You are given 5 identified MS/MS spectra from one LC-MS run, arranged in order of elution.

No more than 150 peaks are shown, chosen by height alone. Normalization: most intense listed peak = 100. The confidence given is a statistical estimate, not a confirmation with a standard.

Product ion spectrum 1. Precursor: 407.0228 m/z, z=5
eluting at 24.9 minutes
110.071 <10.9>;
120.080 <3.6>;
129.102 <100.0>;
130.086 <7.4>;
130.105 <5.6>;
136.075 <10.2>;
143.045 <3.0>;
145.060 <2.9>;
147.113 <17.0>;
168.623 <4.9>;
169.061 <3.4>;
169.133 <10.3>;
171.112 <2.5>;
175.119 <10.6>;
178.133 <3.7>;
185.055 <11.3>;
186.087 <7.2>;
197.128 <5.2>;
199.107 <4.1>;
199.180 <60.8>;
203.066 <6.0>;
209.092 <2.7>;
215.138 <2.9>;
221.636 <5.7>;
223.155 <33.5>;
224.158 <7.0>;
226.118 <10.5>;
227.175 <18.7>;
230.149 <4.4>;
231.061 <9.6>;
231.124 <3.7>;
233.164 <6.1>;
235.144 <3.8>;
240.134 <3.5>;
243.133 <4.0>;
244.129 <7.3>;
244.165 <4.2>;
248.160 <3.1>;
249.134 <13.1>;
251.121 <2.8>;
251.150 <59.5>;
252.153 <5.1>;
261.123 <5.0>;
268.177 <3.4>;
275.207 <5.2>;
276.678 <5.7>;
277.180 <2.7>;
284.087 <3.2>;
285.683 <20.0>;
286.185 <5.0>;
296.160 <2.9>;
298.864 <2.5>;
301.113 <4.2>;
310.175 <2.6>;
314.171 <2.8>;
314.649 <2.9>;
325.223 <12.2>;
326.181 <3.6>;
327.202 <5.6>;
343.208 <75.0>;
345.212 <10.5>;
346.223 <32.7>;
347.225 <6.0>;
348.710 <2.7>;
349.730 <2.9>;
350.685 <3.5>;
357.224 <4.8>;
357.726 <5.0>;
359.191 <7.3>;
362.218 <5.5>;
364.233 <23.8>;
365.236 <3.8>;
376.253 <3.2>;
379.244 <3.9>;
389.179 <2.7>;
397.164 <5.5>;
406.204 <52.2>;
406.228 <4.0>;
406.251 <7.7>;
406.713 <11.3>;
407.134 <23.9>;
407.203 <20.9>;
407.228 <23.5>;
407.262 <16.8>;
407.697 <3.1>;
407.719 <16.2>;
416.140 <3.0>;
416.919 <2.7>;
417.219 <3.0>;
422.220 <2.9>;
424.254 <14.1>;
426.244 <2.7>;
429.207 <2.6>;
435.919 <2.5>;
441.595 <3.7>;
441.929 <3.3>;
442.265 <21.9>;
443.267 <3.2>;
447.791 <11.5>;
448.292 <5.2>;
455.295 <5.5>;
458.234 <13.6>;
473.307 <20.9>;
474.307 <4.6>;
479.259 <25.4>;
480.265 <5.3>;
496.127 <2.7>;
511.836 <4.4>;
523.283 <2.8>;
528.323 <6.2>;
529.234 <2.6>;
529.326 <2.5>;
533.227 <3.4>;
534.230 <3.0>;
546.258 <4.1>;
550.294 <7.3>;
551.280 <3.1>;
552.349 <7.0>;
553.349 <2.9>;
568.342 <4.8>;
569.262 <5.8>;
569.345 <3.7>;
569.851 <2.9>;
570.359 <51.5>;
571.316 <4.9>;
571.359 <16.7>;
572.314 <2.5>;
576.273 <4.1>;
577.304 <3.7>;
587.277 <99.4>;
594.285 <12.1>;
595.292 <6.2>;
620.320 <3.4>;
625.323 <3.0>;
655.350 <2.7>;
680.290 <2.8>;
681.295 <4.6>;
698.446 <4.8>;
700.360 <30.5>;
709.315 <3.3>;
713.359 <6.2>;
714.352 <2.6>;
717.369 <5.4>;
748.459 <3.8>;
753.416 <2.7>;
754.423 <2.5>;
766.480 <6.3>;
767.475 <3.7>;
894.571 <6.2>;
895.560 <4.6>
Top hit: HLLDDN[Deamidated]GQDKPVKPPTKK
Probability correct: 95%
Other candidates: nothing close
Theoretical neutral mass: 2030.0797 Da
Mass error: -1.0 ppm
Intensity explained: 41%
Cleavages seen: 13 of 17
Measured neutral mass: 2030.078 Da
Assignments:
- 110.07: immonium H
- 129.10: y1-H2O
- 130.09: y1-NH3
- 130.11: y1-H2O iso1
- 147.11: y1
- 223.16: a2
- 224.16: a2 iso1
- 240.13: b4++
- 251.15: b2
- 252.15: b2 iso1
- 275.21: y2
- 276.68: y5-H2O++
- 277.18: y5-H2O++ iso1
- 285.68: y5++
- 286.19: y5++ iso1
- 296.16: PPT internal
- 298.86: y8+++
- 301.11: N[Deamidated]GQ internal
- 325.22: KPV internal
- 327.20: PTK internal
- 346.22: b3-H2O
- 347.23: b3-H2O iso1
- 349.73: y6++
- 364.23: b3
- 365.24: b3 iso1
- 376.25: y3
- 416.14: DN[Deamidated]GQ internal
- 424.25: KPPT internal
- 429.21: GQDK internal
- 441.60: y12+++
- 441.93: y12+++ iso1
- 447.79: y8++
- 448.29: y8++ iso1
- 455.30: y4-H2O
- 473.31: y4
- 474.31: y4 iso1
- 479.26: b4
- 480.27: b4 iso1
- 511.84: y9++
- 552.35: y5-H2O
- 553.35: y5-H2O iso1
- 569.26: b10++
- 570.36: y5
- 571.36: y5 iso1
- 576.27: b5-H2O
- 594.29: b5
- 595.29: b5 iso1
- 698.45: y6
- 709.32: b6
- 894.57: y8

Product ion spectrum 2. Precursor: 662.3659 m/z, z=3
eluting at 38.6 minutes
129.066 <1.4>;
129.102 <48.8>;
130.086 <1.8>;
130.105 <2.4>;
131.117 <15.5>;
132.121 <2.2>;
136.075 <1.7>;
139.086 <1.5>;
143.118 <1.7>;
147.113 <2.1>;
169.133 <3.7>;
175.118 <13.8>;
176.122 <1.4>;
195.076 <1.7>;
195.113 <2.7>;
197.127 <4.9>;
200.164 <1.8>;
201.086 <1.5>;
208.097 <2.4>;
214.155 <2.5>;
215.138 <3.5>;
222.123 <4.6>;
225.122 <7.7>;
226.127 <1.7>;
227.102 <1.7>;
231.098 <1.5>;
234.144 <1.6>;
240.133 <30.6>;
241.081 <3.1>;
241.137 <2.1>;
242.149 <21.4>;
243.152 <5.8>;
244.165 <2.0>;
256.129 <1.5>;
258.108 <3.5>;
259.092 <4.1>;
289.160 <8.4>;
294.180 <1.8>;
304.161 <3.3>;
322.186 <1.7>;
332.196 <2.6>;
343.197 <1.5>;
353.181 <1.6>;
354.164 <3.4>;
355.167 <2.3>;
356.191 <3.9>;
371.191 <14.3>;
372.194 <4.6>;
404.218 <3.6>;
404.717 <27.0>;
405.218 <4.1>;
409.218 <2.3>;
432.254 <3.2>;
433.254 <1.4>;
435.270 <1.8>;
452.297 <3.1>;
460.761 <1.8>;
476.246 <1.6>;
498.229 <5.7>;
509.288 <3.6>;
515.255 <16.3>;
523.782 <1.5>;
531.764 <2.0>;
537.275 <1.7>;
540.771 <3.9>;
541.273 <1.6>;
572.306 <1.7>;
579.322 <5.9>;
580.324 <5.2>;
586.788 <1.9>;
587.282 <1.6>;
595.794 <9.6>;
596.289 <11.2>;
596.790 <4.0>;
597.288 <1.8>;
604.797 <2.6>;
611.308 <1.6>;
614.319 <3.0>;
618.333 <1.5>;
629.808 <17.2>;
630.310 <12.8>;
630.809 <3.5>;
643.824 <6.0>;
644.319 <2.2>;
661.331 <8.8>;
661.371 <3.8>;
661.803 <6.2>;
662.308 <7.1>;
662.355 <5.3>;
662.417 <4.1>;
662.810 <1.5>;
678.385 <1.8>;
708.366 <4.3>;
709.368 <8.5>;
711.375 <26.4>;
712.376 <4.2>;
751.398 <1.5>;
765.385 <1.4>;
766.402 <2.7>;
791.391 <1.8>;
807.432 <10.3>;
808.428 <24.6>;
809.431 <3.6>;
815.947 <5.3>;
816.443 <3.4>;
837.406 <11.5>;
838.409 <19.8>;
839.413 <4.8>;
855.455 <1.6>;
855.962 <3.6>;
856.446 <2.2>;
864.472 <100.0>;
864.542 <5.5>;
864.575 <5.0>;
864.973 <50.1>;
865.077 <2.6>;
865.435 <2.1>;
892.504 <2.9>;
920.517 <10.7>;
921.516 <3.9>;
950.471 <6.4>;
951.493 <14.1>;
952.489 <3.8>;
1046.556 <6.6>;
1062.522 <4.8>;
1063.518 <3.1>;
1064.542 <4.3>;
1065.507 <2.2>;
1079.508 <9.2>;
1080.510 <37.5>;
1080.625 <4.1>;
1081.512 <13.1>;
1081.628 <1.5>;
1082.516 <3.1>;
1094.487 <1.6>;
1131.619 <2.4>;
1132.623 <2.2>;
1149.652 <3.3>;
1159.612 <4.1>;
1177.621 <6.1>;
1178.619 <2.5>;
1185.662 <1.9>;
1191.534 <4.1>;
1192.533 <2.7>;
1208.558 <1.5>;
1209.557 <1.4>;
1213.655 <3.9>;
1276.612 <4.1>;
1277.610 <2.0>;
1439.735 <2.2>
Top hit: EKPVVRPEEIPPVPENR
Probability correct: 99%
Other candidates: nothing close
Theoretical neutral mass: 1984.0742 Da
Mass error: +0.9 ppm
Intensity explained: 38%
Cleavages seen: 8 of 16
Measured neutral mass: 1984.076 Da
Assignments:
- 175.12: y1
- 176.12: y1 iso1
- 240.13: b2-H2O
- 241.14: b2-H2O iso1
- 289.16: y2
- 294.18: PPV internal
- 356.19: y6++
- 404.72: y7++
- 405.22: y7++ iso1
- 452.30: PVVR internal
- 498.23: y4-NH3
- 515.26: y4
- 523.78: b9-H2O++
- 614.32: y5
- 708.37: y12-NH3++
- 711.38: y6
- 712.38: y6 iso1
- 807.43: y14-NH3++
- 808.43: y7
- 809.43: y7 iso1
- 815.95: y14++
- 816.44: y14++ iso1
- 855.96: y15-NH3++
- 864.47: y15++
- 864.97: y15++ iso1
- 1046.56: b9-H2O

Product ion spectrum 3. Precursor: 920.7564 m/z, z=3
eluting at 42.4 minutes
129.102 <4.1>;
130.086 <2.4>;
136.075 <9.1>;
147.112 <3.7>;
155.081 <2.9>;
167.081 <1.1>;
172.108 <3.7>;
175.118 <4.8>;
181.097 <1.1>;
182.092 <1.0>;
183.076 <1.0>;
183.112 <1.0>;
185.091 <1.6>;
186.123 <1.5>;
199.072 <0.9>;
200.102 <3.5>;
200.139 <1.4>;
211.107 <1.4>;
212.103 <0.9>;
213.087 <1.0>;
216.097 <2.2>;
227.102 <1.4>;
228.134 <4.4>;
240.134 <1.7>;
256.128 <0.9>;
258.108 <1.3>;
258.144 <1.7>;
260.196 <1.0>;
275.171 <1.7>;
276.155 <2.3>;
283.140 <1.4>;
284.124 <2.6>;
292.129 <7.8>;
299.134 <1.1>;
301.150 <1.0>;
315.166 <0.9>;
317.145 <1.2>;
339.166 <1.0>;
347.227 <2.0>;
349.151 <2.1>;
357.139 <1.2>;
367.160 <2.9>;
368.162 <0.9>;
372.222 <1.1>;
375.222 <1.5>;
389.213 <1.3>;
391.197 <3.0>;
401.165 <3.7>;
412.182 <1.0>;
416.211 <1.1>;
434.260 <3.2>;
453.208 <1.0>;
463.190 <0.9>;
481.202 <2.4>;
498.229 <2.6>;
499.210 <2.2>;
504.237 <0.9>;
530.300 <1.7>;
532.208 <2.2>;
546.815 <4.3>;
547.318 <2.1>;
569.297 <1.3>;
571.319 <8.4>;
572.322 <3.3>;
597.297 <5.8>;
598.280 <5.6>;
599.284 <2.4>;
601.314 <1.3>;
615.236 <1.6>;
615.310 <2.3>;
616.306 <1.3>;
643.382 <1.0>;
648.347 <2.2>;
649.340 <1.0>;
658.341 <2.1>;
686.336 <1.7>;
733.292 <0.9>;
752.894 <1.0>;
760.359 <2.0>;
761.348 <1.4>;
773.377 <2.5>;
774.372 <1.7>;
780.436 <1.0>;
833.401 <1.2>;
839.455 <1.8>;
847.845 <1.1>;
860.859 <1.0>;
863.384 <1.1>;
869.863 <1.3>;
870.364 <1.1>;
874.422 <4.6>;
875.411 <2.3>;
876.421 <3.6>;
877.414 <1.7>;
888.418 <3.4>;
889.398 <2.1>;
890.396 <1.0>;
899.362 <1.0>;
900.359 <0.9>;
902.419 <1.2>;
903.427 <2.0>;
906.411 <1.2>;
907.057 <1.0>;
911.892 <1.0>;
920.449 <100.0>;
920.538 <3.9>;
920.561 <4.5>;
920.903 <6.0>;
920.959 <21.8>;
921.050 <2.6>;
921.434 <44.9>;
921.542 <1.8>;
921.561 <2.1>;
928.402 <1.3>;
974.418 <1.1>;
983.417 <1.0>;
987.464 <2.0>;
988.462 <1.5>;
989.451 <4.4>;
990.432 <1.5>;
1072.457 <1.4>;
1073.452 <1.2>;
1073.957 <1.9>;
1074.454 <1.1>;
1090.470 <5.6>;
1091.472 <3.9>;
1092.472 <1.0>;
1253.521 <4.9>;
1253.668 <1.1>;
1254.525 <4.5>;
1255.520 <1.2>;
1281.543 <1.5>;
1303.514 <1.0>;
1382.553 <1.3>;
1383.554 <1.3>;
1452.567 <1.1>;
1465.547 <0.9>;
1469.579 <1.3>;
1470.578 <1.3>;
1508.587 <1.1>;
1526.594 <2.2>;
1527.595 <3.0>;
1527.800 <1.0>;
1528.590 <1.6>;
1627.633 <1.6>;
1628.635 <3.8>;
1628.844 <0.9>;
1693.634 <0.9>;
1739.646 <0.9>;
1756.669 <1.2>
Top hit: QATTNVYQVQTGSEYTDTSN[Deamidated]HSSLK
Probability correct: 90%
Other candidates: nothing close
Theoretical neutral mass: 2759.2522 Da
Mass error: -1.8 ppm
Intensity explained: 21%
Cleavages seen: 11 of 24
Measured neutral mass: 2759.247 Da
Assignments:
- 129.10: y1-H2O
- 130.09: y1-NH3
- 136.08: immonium Y
- 147.11: y1
- 172.11: a2
- 182.09: b2-H2O
- 183.08: b2-NH3
- 200.10: b2
- 260.20: y2
- 283.14: b3-H2O
- 284.12: b3-NH3
- 299.13: TTN-H2O internal
- 301.15: b3
- 315.17: TNV internal
- 317.15: TTN internal
- 347.23: y3
- 391.20: VYQ internal
- 416.21: TTNV internal
- 434.26: y4
- 498.23: b5-H2O
- 499.21: b5-NH3
- 571.32: y5
- 572.32: y5 iso1
- 597.30: b6-H2O
- 598.28: b6-NH3
- 599.28: b6-NH3 iso1
- 615.31: b6
- 760.36: b7-H2O
- 761.35: b7-NH3
- 773.38: y7
- 874.42: y8
- 888.42: b8-H2O
- 889.40: b8-NH3
- 890.40: b8-NH3 iso1
- 989.45: y9

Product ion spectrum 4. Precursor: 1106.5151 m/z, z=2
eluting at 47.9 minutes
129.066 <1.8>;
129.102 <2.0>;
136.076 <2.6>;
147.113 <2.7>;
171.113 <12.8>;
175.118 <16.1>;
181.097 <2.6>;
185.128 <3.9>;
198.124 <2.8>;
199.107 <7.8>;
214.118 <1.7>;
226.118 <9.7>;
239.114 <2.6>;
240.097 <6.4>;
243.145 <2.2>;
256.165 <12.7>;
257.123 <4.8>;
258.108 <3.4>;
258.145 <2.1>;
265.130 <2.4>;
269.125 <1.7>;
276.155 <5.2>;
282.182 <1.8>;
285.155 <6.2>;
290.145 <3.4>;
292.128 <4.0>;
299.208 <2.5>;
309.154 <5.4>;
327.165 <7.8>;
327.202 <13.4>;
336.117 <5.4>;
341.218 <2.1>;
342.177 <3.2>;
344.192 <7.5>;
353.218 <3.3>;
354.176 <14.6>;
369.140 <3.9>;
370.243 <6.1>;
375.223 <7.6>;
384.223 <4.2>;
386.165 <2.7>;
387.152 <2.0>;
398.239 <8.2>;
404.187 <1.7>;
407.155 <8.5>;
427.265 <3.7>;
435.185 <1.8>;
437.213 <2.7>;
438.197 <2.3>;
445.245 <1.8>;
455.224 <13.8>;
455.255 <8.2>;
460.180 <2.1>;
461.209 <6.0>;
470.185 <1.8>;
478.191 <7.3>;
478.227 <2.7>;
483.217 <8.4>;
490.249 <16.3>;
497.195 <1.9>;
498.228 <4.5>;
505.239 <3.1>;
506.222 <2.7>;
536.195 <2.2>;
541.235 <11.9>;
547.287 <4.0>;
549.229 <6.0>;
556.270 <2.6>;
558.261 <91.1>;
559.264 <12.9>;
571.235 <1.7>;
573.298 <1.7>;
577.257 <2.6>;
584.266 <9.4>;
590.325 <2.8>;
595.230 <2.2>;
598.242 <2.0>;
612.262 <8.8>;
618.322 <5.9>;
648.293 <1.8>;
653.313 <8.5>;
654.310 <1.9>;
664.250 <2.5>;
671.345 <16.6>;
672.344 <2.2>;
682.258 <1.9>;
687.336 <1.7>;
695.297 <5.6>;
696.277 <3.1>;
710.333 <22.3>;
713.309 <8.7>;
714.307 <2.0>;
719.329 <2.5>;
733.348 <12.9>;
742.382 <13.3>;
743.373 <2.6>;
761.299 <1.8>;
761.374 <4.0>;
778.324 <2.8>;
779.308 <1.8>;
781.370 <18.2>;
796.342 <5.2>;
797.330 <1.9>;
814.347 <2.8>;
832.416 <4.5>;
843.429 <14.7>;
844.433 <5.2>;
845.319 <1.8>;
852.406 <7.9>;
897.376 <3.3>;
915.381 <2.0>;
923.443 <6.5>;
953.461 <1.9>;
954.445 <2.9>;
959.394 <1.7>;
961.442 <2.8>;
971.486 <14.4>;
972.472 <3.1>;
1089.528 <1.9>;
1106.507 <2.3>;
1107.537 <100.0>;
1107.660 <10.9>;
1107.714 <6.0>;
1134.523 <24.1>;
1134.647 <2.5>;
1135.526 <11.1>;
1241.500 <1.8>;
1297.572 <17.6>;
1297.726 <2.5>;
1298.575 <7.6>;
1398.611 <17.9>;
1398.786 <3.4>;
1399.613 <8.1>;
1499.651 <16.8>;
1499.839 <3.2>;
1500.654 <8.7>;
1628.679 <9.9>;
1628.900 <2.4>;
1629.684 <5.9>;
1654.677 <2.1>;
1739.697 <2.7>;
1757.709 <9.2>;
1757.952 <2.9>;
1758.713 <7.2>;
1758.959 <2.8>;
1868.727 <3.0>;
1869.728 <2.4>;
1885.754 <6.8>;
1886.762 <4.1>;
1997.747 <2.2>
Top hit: TPQQEETTYYQTALPGNDR
Probability correct: 99%
Other candidates: nothing close
Theoretical neutral mass: 2211.0080 Da
Mass error: +3.5 ppm
Intensity explained: 34%
Cleavages seen: 14 of 18
Measured neutral mass: 2211.016 Da
Assignments:
- 136.08: immonium Y
- 171.11: a2
- 175.12: y1
- 181.10: b2-H2O
- 199.11: b2
- 269.13: PGN internal
- 282.18: ALP internal
- 290.15: y2
- 309.15: b3-H2O
- 327.17: b3
- 354.18: PQQ internal
- 369.14: QEE-H2O internal
- 386.17: QQE internal
- 387.15: QEE internal
- 404.19: y3
- 437.21: b4-H2O
- 438.20: b4-NH3
- 455.22: b4
- 461.21: y4
- 483.22: PQQE internal
- 541.24: y5-NH3
- 556.27: a5
- 558.26: y5
- 559.26: y5 iso1
- 584.27: b5
- 612.26: PQQEE internal
- 671.35: y6
- 672.34: y6 iso1
- 695.30: b6-H2O
- 696.28: b6-NH3
- 713.31: b6
- 714.31: b6 iso1
- 742.38: y7
- 796.34: b7-H2O
- 797.33: b7-NH3
- 843.43: y8
- 844.43: y8 iso1
- 971.49: y9
- 1106.51: parent++

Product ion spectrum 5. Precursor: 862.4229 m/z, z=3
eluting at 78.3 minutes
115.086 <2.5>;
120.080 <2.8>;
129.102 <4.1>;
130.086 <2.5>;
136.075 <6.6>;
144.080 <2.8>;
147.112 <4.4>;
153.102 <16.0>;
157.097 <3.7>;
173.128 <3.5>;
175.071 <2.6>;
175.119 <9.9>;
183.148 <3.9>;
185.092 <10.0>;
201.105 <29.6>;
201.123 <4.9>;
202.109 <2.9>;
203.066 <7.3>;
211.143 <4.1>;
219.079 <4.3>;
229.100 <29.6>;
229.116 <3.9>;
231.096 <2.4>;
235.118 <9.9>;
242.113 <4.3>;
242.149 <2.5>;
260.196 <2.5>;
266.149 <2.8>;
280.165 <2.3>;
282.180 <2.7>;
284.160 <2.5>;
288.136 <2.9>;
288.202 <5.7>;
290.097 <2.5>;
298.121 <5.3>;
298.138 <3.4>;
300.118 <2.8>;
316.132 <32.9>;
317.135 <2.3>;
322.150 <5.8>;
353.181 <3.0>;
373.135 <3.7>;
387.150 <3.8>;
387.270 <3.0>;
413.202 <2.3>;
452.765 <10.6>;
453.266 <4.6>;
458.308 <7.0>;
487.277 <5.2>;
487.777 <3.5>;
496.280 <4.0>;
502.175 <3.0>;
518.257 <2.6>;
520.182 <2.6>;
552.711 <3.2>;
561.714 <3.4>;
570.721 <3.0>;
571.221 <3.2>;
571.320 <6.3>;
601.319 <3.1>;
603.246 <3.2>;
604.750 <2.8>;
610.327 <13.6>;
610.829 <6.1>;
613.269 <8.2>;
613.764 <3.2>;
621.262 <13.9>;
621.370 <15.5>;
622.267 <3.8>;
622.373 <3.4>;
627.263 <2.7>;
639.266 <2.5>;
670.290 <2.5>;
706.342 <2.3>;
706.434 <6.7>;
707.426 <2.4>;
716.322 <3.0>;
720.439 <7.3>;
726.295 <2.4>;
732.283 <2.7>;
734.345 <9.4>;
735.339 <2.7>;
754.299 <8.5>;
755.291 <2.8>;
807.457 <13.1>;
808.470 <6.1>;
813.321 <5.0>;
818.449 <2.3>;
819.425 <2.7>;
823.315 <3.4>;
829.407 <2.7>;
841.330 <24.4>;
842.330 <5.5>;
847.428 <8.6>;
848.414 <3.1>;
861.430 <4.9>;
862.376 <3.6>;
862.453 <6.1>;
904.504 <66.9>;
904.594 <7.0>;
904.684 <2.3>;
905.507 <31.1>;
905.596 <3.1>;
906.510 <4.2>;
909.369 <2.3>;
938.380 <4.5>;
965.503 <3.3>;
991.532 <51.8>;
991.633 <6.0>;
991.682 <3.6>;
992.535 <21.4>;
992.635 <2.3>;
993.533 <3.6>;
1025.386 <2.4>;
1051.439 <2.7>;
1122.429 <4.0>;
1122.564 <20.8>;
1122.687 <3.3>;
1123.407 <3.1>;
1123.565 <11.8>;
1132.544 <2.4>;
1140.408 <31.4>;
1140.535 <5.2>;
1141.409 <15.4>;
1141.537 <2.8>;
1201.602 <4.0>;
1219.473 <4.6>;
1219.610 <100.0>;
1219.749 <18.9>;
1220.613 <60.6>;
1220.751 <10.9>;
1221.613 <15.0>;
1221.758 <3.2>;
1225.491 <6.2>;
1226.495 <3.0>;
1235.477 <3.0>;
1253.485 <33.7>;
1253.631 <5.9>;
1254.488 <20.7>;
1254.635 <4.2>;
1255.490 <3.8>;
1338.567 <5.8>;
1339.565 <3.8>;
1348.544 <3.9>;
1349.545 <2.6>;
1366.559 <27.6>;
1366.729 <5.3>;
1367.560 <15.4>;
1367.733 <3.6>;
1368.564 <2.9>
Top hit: SDSTEPHSPSDLLPMSPSVYAVLR
Probability correct: 99%
Other candidates: nothing close
Theoretical neutral mass: 2584.2479 Da
Mass error: -0.4 ppm
Intensity explained: 22%
Cleavages seen: 17 of 23
Measured neutral mass: 2584.247 Da
Assignments:
- 136.08: immonium Y
- 175.07: a2
- 175.12: y1
- 203.07: b2
- 266.15: PSV-H2O internal
- 284.16: PSV internal
- 288.20: y2
- 290.10: b3
- 298.12: PMS-H2O internal
- 300.12: PSD internal
- 316.13: PMS internal
- 317.14: PMS internal iso1
- 322.15: PHS internal
- 373.14: b4-H2O
- 387.15: SPSD internal
- 387.27: y3
- 413.20: PSDL internal
- 452.77: y8++
- 453.27: y8++ iso1
- 458.31: y4
- 487.28: y9-H2O++
- 487.78: y9-H2O++ iso1
- 496.28: y9++
- 502.18: b5-H2O
- 518.26: PSVYA internal
- 520.18: b5
- 561.71: b11-H2O++
- 570.72: b11++
- 571.22: b11++ iso1
- 601.32: y11-H2O++
- 610.33: y11++
- 610.83: y11++ iso1
- 621.26: PHSPSD internal
- 621.37: y5
- 622.27: PHSPSD internal iso1
- 622.37: y5 iso1
- 627.26: b12++
- 720.44: y6
- 754.30: b7
- 823.32: b8-H2O
- 841.33: b8
- 842.33: b8 iso1
- 938.38: b9
- 1122.43: b11-H2O
- 1140.54: b22-H2O++

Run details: Sample species: Homo sapiens. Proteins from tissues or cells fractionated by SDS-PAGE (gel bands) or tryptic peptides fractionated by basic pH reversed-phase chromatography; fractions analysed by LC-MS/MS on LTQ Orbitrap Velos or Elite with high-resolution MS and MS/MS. Sample conditions: clinical group: histologically normal; time: adult; material: CD8+ T cells; extract: basic reversed-phase peptide fractionation; method: basic reversed-phase fractionation, LTQ Orbitrap Elite; fraction: 24. The digestion used trypsin. Fragmentation technique: HCD.